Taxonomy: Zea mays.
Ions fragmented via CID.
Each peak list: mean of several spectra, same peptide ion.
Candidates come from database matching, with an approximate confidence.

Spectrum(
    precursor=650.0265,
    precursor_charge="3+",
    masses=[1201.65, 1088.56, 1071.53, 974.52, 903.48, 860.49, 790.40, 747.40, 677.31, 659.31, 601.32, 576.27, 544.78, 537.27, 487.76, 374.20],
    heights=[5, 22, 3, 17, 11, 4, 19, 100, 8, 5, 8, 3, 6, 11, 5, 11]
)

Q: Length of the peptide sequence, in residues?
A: The peptide is 17 residues long.

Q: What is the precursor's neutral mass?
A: 1947.058 Da, calculated as (m/z − 1.00728) × 3.

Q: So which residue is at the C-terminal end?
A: Arginine (R)

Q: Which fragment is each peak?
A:
- 374.20: y_6 2+
- 487.76: b_9 2+
- 537.27: y_4
- 544.78: b_10 2+
- 576.27: b_5
- 601.32: b_11 2+
- 659.31: b_6-H2O
- 677.31: b_6
- 747.40: y_6
- 790.40: b_7
- 860.49: y_7
- 903.48: b_8
- 974.52: b_9
- 1071.53: b_10-NH3
- 1088.56: b_10
- 1201.65: b_11

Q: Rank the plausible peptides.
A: KDAFNTLLANIPLFQSR [near certain]

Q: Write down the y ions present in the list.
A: y4, y6 and y7.

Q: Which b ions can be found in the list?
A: b5, b6, b7, b8, b9, b10 and b11.